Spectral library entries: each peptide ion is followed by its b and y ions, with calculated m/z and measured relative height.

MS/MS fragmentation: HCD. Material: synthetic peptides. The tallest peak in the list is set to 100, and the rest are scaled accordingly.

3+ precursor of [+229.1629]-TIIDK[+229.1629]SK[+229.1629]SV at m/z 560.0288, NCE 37
331.218	25 b1+
444.302	16 b2+
503.837	100 y5++
515.339	7 b5++
557.386	11 b3+
558.855	5 b6++
561.350	14 y6++
562.376	7 y3+
617.892	25 y7++
649.408	10 y4+
672.413	50 b4+
674.434	24 y8++
1121.693	3 y6+

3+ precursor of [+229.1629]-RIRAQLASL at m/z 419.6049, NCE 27
132.102	66 y1+
219.134	71 y2+
290.171	3 y3+
328.232	2 b3++
363.750	2 b4++
427.780	14 b5++
484.322	35 b6++
519.840	100 b7++
563.356	78 b8++

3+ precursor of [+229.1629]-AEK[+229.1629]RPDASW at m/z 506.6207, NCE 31
205.097	100 y1+
292.129	75 y2+
301.207	25 b1+
394.258	25 b3++
430.250	58 b2+
472.308	25 b4++
544.806	92 y7++
575.246	25 y5+
578.348	33 b6++
609.327	25 y8++
613.867	17 b7++

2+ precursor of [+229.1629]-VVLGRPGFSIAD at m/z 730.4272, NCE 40
134.045	6 y1+
205.082	19 y2+
318.166	2 y3+
329.239	100 b1+
426.287	13 b6++
428.307	69 b2+
454.798	5 b7++
528.332	4 b8++
541.391	36 b3+
571.848	32 b9++
598.413	21 b4+
628.390	18 b10++
663.908	14 b11++
706.341	28 y7+
754.514	5 b5+
862.442	3 y8+
919.463	16 y9+
1032.547	21 y10+
1055.656	1 b8+
1131.616	41 y11+
1142.688	7 b9+

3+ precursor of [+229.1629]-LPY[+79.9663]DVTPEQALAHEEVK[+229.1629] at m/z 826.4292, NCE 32
343.254	100 b1+
376.276	28 y1+
435.748	54 y5++
471.266	18 y6++
475.344	20 y2+
527.808	11 y7++
563.327	9 y8++
604.387	33 y3+
627.356	7 y9++
691.878	2 y10++
733.429	50 y4+
740.404	38 y11++
790.928	6 y12++
798.364	17 b4+
840.462	7 y13++
870.488	51 y5+
872.929	7 b13++
897.432	16 b5+
937.450	6 b14++
941.525	35 y6+
998.480	45 b6+
1001.972	7 b15++
1051.506	3 b16++
1054.609	14 y7+
1068.017	37 y16++
1125.646	7 y8+
1224.575	8 b8+
1253.705	1 y9+
1352.634	4 b9+
1423.671	4 b10+
1479.800	9 y11+
1536.755	6 b11+
1580.848	1 y12+
1607.792	7 b12+

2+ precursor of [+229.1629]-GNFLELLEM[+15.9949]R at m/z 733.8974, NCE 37
175.119	37 y1+
287.192	11 b1+
322.154	14 y2+
401.235	17 b2+
548.303	27 b3+
661.387	29 b4+
677.365	3 y5+
790.430	100 b5+
806.408	1 y6+
903.514	67 b6+
919.492	1 y7+
1016.598	37 b7+
1145.640	42 b8+
1292.676	1 b9+

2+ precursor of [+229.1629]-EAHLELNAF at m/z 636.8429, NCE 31
166.086	3 y1+
237.123	3 y2+
340.700	17 b4++
351.166	1 y3+
359.213	2 b1+
405.221	100 b5++
430.250	7 b2+
461.763	36 b6++
518.785	56 b7++
554.303	30 b8++
567.309	41 b3+
680.393	15 b4+
809.435	20 b5+
922.520	6 b6+
1036.562	2 b7+

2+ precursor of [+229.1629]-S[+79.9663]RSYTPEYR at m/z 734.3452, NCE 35
175.119	28 y1+
338.182	100 y2+
536.265	3 y8++
564.278	8 y4+
665.325	3 y5+
828.389	3 y6+
915.421	7 y7+

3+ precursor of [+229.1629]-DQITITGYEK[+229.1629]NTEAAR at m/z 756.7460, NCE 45
175.119	58 y1+
246.156	7 y2+
317.193	28 y3+
345.197	100 b1+
446.236	8 y4+
473.256	88 b2+
547.283	6 y5+
586.340	31 b3+
661.326	5 y6+
687.387	24 b4+
734.883	1 y11++
800.472	5 b5+
804.456	1 b10++
901.519	2 b6+
958.541	3 b7+
1018.584	2 y7+
1121.604	1 b8+
1250.647	2 b9+
1367.712	2 y10+
1468.759	2 y11+

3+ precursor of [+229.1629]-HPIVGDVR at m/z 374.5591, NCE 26
175.119	9 y1+
184.118	6 b1++
232.645	7 b2++
273.156	1 y5++
274.187	100 y2+
289.187	17 b3++
338.721	5 b4++
367.229	89 b1+
378.224	10 y7++
389.214	2 y3+
424.745	10 b6++
446.236	27 y4+
464.282	5 b2+
545.304	76 y5+
577.366	11 b3+
658.388	12 y6+
755.441	3 y7+

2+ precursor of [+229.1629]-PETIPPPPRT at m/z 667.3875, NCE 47
276.167	2 y2+
373.219	4 y3+
456.266	50 b2+
470.272	14 y4+
557.313	100 b3+
567.325	16 y5+
664.378	36 y6+
670.397	93 b4+
767.450	2 b5+
777.462	8 y7+
878.509	7 y8+
1007.552	2 y9+
1058.608	6 b8+

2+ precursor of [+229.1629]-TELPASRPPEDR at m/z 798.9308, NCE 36
175.119	40 y1+
290.146	16 y2+
331.218	7 b1+
460.260	29 b2+
492.787	6 b7++
512.762	2 y9++
569.304	6 y10++
573.345	22 b3+
613.294	13 y5+
633.826	1 y11++
654.361	6 b10++
670.397	1 b4+
711.875	100 b11++
741.434	4 b5+
828.466	2 b6+
984.568	10 b7+
1024.517	3 y9+
1137.601	2 y10+
1266.644	4 y11+
1307.716	8 b10+
1422.743	23 b11+

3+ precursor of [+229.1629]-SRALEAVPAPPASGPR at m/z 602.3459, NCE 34
175.119	2 y1+
237.155	2 b2++
292.661	8 y6++
341.188	100 y7++
393.737	22 b5++
416.225	2 y4+
425.233	16 y9++
429.256	41 b6++
478.790	75 b7++
487.262	3 y5+
527.316	20 b8++
562.835	38 b9++
584.315	24 y6+
611.361	2 b10++
681.368	35 y7+
695.406	2 b12++
738.922	1 b13++
752.405	8 y8+
767.433	2 b14++
786.467	4 b5+
849.458	44 y9+
857.504	11 b6+
948.526	1 y10+
956.573	15 b7+
1019.563	2 y11+
1124.662	6 b9+

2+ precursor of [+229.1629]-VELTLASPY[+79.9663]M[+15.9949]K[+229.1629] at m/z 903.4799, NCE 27
329.239	42 b1+
376.276	25 y1+
458.281	49 b2+
523.311	4 y2+
571.365	46 b3+
672.413	38 b4+
739.364	2 y10++
785.497	55 b5+
856.534	100 b6+
863.394	25 y4+
943.566	67 b7+
950.426	68 y5+
1021.463	34 y6+
1134.547	13 y7+
1235.594	14 y8+
1348.678	8 y9+
1430.684	3 b10+